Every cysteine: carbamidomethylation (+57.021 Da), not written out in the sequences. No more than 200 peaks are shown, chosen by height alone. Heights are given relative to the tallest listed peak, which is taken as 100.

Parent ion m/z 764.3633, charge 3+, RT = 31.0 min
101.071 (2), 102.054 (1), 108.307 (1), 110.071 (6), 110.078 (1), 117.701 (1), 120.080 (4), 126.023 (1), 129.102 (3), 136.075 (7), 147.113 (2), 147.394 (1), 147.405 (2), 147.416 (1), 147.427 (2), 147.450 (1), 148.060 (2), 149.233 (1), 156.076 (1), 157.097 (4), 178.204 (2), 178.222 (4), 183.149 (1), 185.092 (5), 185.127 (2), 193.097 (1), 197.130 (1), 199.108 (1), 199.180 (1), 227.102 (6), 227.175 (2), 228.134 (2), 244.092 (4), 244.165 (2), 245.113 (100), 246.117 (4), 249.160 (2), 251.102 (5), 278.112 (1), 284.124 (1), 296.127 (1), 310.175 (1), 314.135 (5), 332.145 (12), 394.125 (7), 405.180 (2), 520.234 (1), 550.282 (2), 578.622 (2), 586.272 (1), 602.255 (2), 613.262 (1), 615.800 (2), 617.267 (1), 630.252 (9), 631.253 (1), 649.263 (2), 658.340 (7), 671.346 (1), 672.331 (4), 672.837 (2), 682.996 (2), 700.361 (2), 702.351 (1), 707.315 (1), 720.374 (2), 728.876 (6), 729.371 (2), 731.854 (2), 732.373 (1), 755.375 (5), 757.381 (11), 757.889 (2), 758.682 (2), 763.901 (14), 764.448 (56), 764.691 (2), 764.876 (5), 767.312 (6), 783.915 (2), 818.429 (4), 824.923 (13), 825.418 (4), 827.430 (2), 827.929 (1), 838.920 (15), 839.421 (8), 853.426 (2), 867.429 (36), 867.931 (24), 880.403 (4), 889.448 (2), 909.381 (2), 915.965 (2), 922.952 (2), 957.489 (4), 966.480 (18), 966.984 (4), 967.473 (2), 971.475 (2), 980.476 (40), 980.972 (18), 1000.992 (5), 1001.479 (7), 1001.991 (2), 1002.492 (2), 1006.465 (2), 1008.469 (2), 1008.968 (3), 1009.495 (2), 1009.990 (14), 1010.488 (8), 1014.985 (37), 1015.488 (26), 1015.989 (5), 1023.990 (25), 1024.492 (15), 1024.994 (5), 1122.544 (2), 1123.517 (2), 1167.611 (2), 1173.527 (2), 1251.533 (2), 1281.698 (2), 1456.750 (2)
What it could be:
#1 DYDVHHLHRGLLGYGPESPE, 99%
Modified residues: none | Chemical formula: C102H147N29O32 | Precursor mass error: -3.8 ppm | Peptide ends: one end was not made by the enzyme
Ions assigned: 245.113 [y2], 980.476 [b17^2], 1014.985 [b18-H2O^2], 867.429 [b15^2], 1015.488 [b18-H2O^2 isotope], 1023.990 [b18^2], 867.931 [b15^2 isotope], 980.972 [b17^2 isotope], 838.920 [b14^2], 1024.492 [b18^2 isotope], 332.145 [y3], 757.381 [b13^2], 630.252 [b5], 839.421 [b14^2 isotope], 136.075 [imm(Y)], 394.125 [b3], 767.312 [b6], 110.071 [imm(H)], 728.876 [b12^2], 227.102 [y2-H2O], 314.135 [y3-H2O], 185.092 [SP internal], 1015.989 [b18-H2O^2 2nd isotope], 1024.994 [b18^2 2nd isotope], 251.102 [a2], 672.331 [b11^2], 246.117 [y2 isotope], 157.097 [SP-CO internal], 880.403 [b7], 672.837 [b11^2 isotope], 915.965 [b16^2], 757.889 [b13^2 isotope], 615.800 [b10^2], 971.475 [b17-H2O^2], 148.060 [y1], 1456.750 [b12], 602.255 [a5], 729.371 [b12^2 isotope], 758.682 [p-NH3^3], 227.175 [LL internal], 284.124 [GPE internal], 199.180 [LL-CO internal], 278.112 [GYG internal], 631.253 [b5 isotope], 102.054 [imm(E)]

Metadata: Recorded for this sample: run type: standard; material: synthetic tryptic peptide pool. MS2 spectra: HCD, acquired on Orbitrap Fusion ETD. These are synthetic peptides, not a digest.